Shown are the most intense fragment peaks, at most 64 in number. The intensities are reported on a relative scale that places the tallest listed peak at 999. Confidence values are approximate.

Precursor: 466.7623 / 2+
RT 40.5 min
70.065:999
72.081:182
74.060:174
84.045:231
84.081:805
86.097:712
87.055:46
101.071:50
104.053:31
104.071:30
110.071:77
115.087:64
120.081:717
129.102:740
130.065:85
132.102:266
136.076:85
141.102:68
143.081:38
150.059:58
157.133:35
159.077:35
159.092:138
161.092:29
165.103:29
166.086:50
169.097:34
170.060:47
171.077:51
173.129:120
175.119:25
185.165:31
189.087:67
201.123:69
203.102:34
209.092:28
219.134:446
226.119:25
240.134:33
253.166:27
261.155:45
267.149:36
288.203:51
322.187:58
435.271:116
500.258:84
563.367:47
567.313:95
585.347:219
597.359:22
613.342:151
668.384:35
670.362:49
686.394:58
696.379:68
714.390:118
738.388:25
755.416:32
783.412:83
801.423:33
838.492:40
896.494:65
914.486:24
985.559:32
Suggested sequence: AARSNLTSL
How sure: very high
Next best: none in contention
Chemical formula: C38H69N13O14
Backbone bonds with an ion: 5 of 8
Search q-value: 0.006
From protein: Centrosomal protein of 68 kDa (CEP68, Q76N32)
Species: Homo sapiens
Precursor neutral mass: 931.510 Da
Residues whose order the peaks leave open: R3-N5
Ion assignments: 74.060 [imm(T)], 86.097 [imm(L/I)], 87.055 [imm(N)], 115.087 [a2], 132.102 [y1], 143.081 [b2], 201.123 [y2-H2O], 219.134 [y2], 500.258 [b5], 585.347 [a6], 613.342 [b6], 686.394 [a7], 696.379 [b7-H2O], 714.390 [b7], 783.412 [b8-H2O], 801.423 [b8]

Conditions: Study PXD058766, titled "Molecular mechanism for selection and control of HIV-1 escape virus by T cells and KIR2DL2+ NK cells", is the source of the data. Organisms in this study: Homo sapiens and Human immunodeficiency virus 1. Conditions of this sample: strain: CD4.221-C*12:02; material: B lymphoblastoid cells; treatment: HIV-1 NL4-3 PolV472A infection; genotype: virus Pol V472A mutant; time: 3 days post infection; extract: HLA class I peptides (W6/32 immunoprecipitation); fraction: even fraction pool. Digestion protocol: none (no protease). The mass spectrometer used for acquisition was Q Exactive HF.